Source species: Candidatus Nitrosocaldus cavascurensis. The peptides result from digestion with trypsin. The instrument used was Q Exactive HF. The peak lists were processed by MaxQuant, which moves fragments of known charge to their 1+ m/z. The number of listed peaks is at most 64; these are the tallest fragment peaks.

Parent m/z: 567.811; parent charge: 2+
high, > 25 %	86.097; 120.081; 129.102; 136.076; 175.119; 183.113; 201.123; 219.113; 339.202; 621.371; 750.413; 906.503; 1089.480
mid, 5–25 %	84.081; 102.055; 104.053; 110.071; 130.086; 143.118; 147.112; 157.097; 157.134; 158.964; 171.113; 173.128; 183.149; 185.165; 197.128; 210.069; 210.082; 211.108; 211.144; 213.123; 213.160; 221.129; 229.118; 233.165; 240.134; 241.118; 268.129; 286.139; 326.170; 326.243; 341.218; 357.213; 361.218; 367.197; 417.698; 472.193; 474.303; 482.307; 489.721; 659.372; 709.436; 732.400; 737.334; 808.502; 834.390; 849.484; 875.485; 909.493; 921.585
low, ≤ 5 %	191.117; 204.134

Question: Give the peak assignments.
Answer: y1 at 175.119, y3 at 361.218, y4 at 474.303, y5 at 621.371, y6 at 750.413, y7 at 849.484, y8 at 906.503, b2 at 229.118, b3 at 286.139, y6-H2O at 732.400, b2-H2O at 211.108, b3-H2O at 268.129, b4-H2O at 367.197, a1 at 102.055, a2 at 201.123, int. VG-CO at 129.102, int. VG at 157.097, imm. L/I at 86.097, imm. F at 120.081

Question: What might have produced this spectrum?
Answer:
#1 EVGVEFLSVR (confident, 99%)

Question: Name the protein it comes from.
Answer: Uncharacterized protein (NCAV_1162, A0A2K5ARU7), residues 39 to 48.

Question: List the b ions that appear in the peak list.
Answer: b2 and b3.

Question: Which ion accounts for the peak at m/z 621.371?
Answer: That's y5 at m/z 621.371, in other words the last 5 residues (FLSVR), charge 1+.